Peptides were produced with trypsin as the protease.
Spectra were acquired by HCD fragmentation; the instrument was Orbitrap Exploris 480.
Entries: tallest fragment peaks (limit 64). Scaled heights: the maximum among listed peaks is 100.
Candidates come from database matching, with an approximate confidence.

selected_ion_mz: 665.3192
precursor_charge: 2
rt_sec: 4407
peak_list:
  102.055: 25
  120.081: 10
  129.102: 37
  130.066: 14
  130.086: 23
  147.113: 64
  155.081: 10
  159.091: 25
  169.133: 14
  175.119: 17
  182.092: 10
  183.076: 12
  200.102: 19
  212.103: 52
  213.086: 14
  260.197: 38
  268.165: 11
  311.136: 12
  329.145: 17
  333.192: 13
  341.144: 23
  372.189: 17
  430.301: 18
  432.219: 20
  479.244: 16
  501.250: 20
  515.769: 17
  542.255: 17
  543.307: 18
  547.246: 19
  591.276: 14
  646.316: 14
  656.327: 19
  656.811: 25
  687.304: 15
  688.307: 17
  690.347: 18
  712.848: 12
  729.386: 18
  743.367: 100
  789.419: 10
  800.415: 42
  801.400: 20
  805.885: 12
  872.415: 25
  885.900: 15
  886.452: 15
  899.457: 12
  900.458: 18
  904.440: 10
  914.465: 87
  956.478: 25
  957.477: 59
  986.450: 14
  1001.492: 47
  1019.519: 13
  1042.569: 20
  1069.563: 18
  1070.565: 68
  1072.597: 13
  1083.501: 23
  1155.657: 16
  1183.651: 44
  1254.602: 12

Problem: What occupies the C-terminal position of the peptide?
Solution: That is lysine (K).

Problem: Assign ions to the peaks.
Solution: [(102.055, "immonium E"), (129.102, "y1-H2O"), (130.086, "y1-NH3"), (147.113, "y1"), (159.091, "immonium W"), (182.092, "b2-H2O"), (183.076, "b2-NH3"), (200.102, "b2"), (311.136, "b3-H2O"), (329.145, "b3"), (333.192, "y2"), (501.250, "y8++"), (591.276, "y4"), (656.811, "precursor-NH3++"), (690.347, "y5"), (789.419, "y6"), (904.440, "y7"), (1001.492, "y8")]

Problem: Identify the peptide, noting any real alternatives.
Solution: QAEPDVVEEWK (99%)
Probable second peptide in the scan: TRDGGAEIVGLLK, 2+, precursor 664.88. Ions: y2 260.197, y4 430.301, b7 687.304, b9 899.457, b10 956.478, b11 1069.563